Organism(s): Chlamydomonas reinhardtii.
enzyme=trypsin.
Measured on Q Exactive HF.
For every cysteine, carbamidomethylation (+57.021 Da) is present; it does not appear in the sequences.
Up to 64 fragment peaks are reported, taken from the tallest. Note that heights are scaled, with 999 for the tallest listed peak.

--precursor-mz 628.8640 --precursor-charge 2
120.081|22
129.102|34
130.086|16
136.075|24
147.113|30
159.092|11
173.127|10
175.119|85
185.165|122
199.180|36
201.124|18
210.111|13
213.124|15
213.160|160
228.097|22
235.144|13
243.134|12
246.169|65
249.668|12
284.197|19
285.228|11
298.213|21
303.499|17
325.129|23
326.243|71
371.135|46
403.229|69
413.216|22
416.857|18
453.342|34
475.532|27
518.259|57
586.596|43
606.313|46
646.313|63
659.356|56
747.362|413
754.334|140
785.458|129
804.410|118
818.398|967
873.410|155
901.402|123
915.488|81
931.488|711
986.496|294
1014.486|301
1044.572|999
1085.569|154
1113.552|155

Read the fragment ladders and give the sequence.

Neutral precursor mass: 1255.713 Da, from m/z 628.8640 at charge 2+.

The y series goes from the C-terminus, and its starting value is water plus a proton (19.018):
y1 175.119: +156.101 = R
y3 403.229: +228.110 = a gap (could be D + L/I, or E + V, or M + P, in either order)
y4 518.259: +115.030 = D
y5 646.313: +128.054 = Q
y6 747.362: +101.049 = T
y7 818.398: +71.036 = A
y8 931.488: +113.090 = L/I
y9 1044.572: +113.084 = L/I
Whole peptide (MH+) minus the last y ion: 212.15 = a gap (could be L/I + V, in either order)

The b ions, taken from the N-terminus, build up from a proton (1.007):
b2 213.160: +212.153 = a gap (could be L/I + V, in either order)
b3 326.243: +113.083 = L/I

Reading, N- to C-terminus: [212.153 Da]LLATQD[228.110 Da]R (unresolved stretches are given as masses). Mass does not tell L from I, so L stands for either.

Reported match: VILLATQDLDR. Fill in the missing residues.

VI accounts for the 212.153 gap (calc. 212.152).
LD accounts for the 228.110 gap (calc. 228.111).
The peptide's calculated mass is 1255.714 Da.

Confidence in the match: near certain
Fragment annotation:
1044.572: y9
818.398: y7
931.488: y8
747.362: y6
213.160: b2
185.165: a2
175.119: y1
326.243: b3
403.229: y3
646.313: y5
518.259: y4
298.213: LLA internal